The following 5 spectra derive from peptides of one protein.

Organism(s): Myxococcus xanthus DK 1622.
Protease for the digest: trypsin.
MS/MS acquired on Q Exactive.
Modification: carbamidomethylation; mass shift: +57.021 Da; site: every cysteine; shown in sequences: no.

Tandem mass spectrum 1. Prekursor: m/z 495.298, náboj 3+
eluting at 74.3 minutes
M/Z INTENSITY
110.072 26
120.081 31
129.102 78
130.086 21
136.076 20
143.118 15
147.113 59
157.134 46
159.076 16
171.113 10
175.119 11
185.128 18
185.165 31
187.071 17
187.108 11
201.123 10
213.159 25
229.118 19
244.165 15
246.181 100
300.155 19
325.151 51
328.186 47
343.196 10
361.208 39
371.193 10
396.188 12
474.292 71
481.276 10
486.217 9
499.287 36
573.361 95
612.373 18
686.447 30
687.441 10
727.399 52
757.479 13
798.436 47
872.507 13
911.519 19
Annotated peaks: 246.181 -> y2; 573.361 -> y5; 129.102 -> y1-H2O; 474.292 -> y4; 147.113 -> y1; 727.399 -> b7; 328.186 -> internal-VLD; 798.436 -> b8; 157.134 -> internal-LA-CO; 361.208 -> y3; 499.287 -> b5; 185.165 -> internal-LV-CO; 686.447 -> y6; 213.159 -> internal-LV; 130.086 -> y1-NH3; 300.155 -> internal-EGI; 229.118 -> internal-ID; 911.519 -> b9; 185.128 -> internal-LA; 612.373 -> b6; 187.071 -> internal-EG; 159.076 -> internal-EG-CO; 143.118 -> internal-GI-CO; 757.479 -> y7; 872.507 -> y8; 201.123 -> internal-ID-CO; 171.113 -> internal-GI; 481.276 -> b5-H2O; 371.193 -> internal-LAEG; 343.196 -> y3-H2O
Shortlist: {"KLAEGIDALVLDVK": "99%"}

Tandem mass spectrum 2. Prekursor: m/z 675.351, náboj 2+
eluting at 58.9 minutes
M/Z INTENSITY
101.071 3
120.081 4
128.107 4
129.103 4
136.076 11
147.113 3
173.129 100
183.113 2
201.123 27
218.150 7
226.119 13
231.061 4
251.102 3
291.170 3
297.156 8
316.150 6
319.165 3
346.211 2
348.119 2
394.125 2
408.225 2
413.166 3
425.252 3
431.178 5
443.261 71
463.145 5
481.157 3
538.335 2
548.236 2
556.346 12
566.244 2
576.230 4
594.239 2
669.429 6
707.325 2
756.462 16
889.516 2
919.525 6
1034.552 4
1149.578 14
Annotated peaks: 173.129 -> a2; 443.261 -> y4; 201.123 -> b2; 756.462 -> y7; 1149.578 -> y10; 226.119 -> internal-PQ; 556.346 -> y5; 136.076 -> imm(Y); 297.156 -> internal-PQA; 218.150 -> y2; 919.525 -> y8; 669.429 -> y6; 316.150 -> b3; 431.178 -> b4; 576.230 -> b5-H2O; 1034.552 -> y9; 129.103 -> y1-H2O; 231.061 -> internal-DD; 251.102 -> internal-YS; 413.166 -> b4-H2O; 147.113 -> y1; 101.071 -> imm(Q); 481.157 -> internal-DDYS; 425.252 -> y4-H2O; 346.211 -> y3; 566.244 -> a5; 594.239 -> b5; 394.125 -> internal-DDY; 183.113 -> b2-H2O
Shortlist: {"SIDDYSLLPQAK": "99%"}

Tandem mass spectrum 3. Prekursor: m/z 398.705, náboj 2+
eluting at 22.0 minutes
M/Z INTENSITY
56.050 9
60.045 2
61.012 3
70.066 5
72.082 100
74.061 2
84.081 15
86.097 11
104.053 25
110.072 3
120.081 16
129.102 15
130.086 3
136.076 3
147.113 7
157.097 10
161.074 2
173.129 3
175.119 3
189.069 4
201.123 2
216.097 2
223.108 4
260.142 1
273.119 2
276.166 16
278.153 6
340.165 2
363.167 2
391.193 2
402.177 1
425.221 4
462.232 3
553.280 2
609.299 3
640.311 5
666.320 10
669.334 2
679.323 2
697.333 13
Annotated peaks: 72.082 -> imm(V); 104.053 -> imm(M); 120.081 -> imm(F); 129.102 -> a2; 84.081 -> imm(K-NH3); 697.333 -> y7; 157.097 -> b2; 147.113 -> y1; 278.153 -> y2; 640.311 -> y6; 425.221 -> y3; 130.086 -> y1-NH3; 553.280 -> y5; 273.119 -> internal-GSGA; 679.323 -> y7-H2O; 60.045 -> imm(S); 340.165 -> y7-H2O 2+; 216.097 -> internal-SGA; 363.167 -> internal-SGAF; 260.142 -> y2-H2O
Shortlist: {"VGSGAFMK": "99%"}
Probably co-isolated: MGFADTR (2+, m/z 399.18): 175.119 -> y1; 189.069 -> b2; 276.166 -> y2; 391.193 -> y3; 462.232 -> y4; 609.299 -> y5; 666.320 -> y6

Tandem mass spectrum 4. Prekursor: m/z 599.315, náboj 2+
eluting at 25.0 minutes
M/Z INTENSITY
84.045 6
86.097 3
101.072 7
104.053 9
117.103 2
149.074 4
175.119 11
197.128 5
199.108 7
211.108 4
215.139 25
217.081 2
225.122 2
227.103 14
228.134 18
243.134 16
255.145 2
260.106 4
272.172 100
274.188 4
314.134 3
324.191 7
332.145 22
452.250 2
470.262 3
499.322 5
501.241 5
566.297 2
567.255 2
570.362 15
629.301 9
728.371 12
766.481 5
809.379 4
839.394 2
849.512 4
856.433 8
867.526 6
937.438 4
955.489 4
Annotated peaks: 272.172 -> y2; 215.139 -> a2; 228.134 -> internal-VQ; 243.134 -> b2; 728.371 -> y7; 175.119 -> y1; 629.301 -> y6; 856.433 -> y8; 324.191 -> b3-H2O; 101.072 -> imm(Q); 84.045 -> imm(E-H2O); 501.241 -> y5; 955.489 -> y9; 470.262 -> b4; 86.097 -> imm(L/I); 839.394 -> y8-NH3; 452.250 -> b4-H2O; 255.145 -> y2-NH3; 225.122 -> b2-H2O
Shortlist: {"EIVQVQGGDPR": "99%"}

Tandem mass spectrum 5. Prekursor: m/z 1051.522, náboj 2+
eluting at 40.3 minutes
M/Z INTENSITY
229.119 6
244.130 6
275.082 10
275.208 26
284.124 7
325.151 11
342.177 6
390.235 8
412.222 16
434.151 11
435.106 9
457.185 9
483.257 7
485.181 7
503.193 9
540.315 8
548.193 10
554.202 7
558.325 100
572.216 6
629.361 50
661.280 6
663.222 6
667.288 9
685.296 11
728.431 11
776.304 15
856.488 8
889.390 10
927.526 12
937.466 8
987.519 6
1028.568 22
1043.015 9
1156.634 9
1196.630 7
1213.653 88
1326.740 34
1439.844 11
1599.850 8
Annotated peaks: 558.325 -> y5; 1213.653 -> y12; 629.361 -> y6; 1326.740 -> y13; 275.208 -> y2; 1028.568 -> y10; 412.222 -> internal-PADK; 776.304 -> b6; 927.526 -> y9; 325.151 -> b3-H2O; 728.431 -> y7; 434.151 -> internal-CCL; 889.390 -> b7; 275.082 -> internal-NC; 548.193 -> internal-NCCL; 1043.015 -> precursor-NH3 2+; 503.193 -> b4; 1156.634 -> y11; 540.315 -> y5-H2O; 937.466 -> y17 2+; 856.488 -> y8; 390.235 -> y3; 1599.850 -> y15; 284.124 -> internal-PAD; 1196.630 -> y12-NH3; 485.181 -> b4-H2O; 663.222 -> b5; 229.119 -> b2; 244.130 -> internal-DK
Shortlist: {"EVNCCLIGQTAQVAPADKK": "99%"}

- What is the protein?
  thymidine phosphorylase (pdp, Q1D0H5).

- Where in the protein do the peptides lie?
  EVNCCLIGQTAQVAPADKK (145-163), KLAEGIDALVLDVK (188-201), VGSGAFMK (202-209), EIVQVQGGDPR (311-321), SIDDYSLLPQAK (322-333).

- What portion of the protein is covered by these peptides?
  That is 64 of 434 residues, so 15%.